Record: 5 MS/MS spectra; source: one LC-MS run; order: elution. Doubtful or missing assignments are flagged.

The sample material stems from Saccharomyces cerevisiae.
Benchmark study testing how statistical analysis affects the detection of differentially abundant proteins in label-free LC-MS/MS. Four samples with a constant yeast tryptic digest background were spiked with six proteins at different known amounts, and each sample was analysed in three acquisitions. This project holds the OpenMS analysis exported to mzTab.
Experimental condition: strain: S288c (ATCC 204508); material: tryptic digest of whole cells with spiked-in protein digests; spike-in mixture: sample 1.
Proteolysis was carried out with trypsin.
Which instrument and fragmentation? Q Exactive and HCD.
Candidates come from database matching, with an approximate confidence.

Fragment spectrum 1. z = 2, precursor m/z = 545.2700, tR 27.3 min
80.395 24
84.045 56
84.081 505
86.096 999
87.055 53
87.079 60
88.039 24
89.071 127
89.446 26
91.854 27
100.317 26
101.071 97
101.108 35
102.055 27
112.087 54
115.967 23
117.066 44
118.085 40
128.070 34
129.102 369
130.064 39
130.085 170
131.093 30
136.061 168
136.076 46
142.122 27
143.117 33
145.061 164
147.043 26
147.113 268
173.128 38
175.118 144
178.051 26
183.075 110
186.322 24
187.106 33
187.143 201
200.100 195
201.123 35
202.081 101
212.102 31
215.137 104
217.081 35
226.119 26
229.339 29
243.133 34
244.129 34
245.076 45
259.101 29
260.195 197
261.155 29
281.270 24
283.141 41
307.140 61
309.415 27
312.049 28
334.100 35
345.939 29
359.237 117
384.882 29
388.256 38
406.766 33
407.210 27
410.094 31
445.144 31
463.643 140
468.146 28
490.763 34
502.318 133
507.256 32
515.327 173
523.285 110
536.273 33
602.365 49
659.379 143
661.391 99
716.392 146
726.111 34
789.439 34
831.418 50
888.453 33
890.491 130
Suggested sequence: SGGGN(deam)GGSGVAIR
Certainty: fairly confident
PTMs: deamidation on N5 | Calculated monoisotopic mass: 1088.5210 Da | From protein: Minichromosome maintenance protein 5 (MCM5, P29496) | Protein's organism: Saccharomyces cerevisiae
Annotation: 175.118: y1+, 359.237: y3+, 515.327: y5+, 602.365: y6+, 659.379: y7+, 716.392: y8+, 831.418: y9+, 888.453: y10+, 145.061: b2+, 202.081: b3+, 259.101: b4+, 407.210: y9-H2O++, 117.066: a2+, 226.119: SGV-H2O internal, 244.129: SGV internal, 86.096: imm. L/I, 112.087: imm. R-NH3

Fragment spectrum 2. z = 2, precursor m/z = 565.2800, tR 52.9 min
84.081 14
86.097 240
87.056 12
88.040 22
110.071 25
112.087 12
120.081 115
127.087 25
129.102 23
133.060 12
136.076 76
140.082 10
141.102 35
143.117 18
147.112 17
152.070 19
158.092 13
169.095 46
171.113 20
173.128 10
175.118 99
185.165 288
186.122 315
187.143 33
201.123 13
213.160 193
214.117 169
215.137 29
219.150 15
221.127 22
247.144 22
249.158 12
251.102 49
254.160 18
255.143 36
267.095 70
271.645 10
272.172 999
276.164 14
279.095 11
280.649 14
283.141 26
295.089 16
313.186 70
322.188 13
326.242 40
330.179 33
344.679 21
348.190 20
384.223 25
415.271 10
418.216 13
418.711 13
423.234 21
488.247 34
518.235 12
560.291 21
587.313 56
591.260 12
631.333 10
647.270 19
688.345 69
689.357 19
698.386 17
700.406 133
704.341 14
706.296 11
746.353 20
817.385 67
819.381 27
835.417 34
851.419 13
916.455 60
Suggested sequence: NVVAVEMDPR
Certainty: fairly confident
PTMs: none | Calculated monoisotopic mass: 1128.5597 Da | From protein: Dimethyladenosine transferase (DIM1, P41819) | Protein's organism: Saccharomyces cerevisiae
Annotation: 175.118: y1+, 272.172: y2+, 518.235: y4+, 647.270: y5+, 746.353: y6+, 817.385: y7+, 916.455: y8+, 214.117: b2+, 313.186: b3+, 384.223: b4+, 158.092: y1-NH3+, 254.160: y2-H2O+, 255.143: y2-NH3+, 87.056: a1+, 186.122: a2+, 143.117: VA-CO internal, 171.113: VA internal, 88.040: imm. D, 112.087: imm. R-NH3

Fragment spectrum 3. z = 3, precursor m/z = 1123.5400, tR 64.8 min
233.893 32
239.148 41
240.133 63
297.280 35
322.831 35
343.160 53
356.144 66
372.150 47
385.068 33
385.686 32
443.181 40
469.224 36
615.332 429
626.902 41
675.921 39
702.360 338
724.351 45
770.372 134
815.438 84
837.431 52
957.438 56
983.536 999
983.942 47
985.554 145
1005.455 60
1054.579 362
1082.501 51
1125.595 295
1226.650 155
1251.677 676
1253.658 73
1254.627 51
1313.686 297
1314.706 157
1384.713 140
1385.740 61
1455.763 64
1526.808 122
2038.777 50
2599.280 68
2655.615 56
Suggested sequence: DVQKPSDGPSATASENEQAAASTAAPALSPEEIK as its M+1 isotope
Certainty: leaning
Other possibilities: DVQKPSDGPSATASEN(deam)EQAAASTAAPALSPEEIK (doubtful)
From protein: Protein THO1 (THO1, P40040) | Protein's organism: Saccharomyces cerevisiae
Annotation under the best match: 615.332: y5+, 702.360: y6+, 815.438: y7+, 983.536: y9+, 1054.579: y10+, 1125.595: y11+, 1226.650: y12+, 1313.686: y13+, 1384.713: y14+, 1455.763: y15+, 1526.808: y16+, 343.160: b3+, 770.372: b7+, 385.686: b7++, 1082.501: b11+, 983.942: b20-NH3++, 240.133: AAP internal, 356.144: PEE internal, 372.150: NEQ internal, 469.224: PEEI internal

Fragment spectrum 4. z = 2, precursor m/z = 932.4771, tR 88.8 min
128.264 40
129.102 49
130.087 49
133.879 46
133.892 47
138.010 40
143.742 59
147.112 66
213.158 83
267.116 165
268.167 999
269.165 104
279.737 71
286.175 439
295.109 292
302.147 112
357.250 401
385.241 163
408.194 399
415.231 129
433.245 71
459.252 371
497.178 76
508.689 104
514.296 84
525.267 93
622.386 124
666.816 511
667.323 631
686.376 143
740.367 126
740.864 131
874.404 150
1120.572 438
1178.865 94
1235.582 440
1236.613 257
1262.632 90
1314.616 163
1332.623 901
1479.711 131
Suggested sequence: ATLVFPN(deam)GTFENLGPSAK
Certainty: fairly confident
PTMs: deamidation on N7 | Calculated monoisotopic mass: 1862.9414 Da | From protein: Alanine/arginine aminopeptidase (AAP1, P37898) | Protein's organism: Saccharomyces cerevisiae
Annotation: 147.112: y1+, 459.252: y5+, 686.376: y7+, 1120.572: y11+, 1235.582: y12+, 1332.623: y13+, 666.816: y13++, 1479.711: y14+, 740.367: y14++, 286.175: b3+, 385.241: b4+, 129.102: y1-H2O+, 130.087: y1-NH3+, 1314.616: y13-H2O+, 268.167: b3-H2O+, 514.296: b5-H2O+, 357.250: a4+, 213.158: LV internal, 667.323: y13++ iso1, 740.864: y14++ iso1

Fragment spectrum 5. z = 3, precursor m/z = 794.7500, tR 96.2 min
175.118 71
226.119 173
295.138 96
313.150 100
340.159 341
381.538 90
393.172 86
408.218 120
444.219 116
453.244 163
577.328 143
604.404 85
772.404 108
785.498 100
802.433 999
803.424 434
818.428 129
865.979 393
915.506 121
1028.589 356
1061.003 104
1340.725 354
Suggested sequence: SVEC(cam)LPQNIPQSLIPQISETK as its M+1 isotope
Certainty: fairly confident
PTMs: carbamidomethylation on C4 | Calculated monoisotopic mass: 2380.2308 Da | From protein: Urea amidolyase (DUR1,2, P32528) | Protein's organism: Saccharomyces cerevisiae
Annotation: 577.328: y5+, 802.433: y7+, 915.506: y8+, 1028.589: y9+, 1340.725: y12+, 226.119: PQ internal, 295.138: PQS-H2O internal, 313.150: PQS internal, 340.159: PQN internal, 453.244: LPQN internal